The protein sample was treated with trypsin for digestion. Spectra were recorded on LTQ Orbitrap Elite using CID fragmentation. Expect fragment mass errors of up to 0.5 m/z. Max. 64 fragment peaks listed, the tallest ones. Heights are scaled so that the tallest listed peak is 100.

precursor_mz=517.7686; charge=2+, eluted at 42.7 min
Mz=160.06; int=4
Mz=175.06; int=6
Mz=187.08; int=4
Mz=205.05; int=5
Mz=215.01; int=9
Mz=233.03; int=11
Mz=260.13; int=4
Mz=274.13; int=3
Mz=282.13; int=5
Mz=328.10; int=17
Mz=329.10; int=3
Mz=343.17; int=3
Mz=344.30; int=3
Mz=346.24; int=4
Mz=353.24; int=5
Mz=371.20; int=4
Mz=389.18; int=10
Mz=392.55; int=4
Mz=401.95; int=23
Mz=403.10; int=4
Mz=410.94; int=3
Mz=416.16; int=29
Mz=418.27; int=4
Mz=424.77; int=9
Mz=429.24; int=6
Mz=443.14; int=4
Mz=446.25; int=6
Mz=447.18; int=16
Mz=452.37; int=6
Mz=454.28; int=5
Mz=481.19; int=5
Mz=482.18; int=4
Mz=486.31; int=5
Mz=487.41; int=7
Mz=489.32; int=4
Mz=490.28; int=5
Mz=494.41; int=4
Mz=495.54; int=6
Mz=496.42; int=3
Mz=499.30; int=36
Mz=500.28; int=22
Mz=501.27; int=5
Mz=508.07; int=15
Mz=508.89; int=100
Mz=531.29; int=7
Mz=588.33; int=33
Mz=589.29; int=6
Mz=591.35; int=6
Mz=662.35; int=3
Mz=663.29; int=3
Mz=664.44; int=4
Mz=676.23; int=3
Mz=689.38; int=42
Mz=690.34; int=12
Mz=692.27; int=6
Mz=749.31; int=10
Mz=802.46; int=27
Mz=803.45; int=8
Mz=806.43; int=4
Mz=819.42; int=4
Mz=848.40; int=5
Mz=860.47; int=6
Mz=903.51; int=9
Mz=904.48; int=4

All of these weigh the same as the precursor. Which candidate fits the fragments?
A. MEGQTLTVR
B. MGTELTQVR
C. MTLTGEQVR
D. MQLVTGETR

C. Matched ions (b and y): 7 for A, 6 for B, 13 for C and 7 for D.

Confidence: 0.99
What each peak is: 175.06 y1, 205.05 a2, 215.01 b2-H2O, 233.03 b2, 274.13 y2, 328.10 b3-H2O, 346.24 b3, 401.95 y7^2, 429.24 b4-H2O, 447.18 b4, 486.31 b5-H2O, 508.89 parent-H2O^2, 531.29 y4, 588.33 y5, 589.29 y5+i, 689.38 y6, 690.34 y6+i, 802.46 y7, 803.45 y7+i, 860.47 b8, 903.51 y8, 904.48 y8+i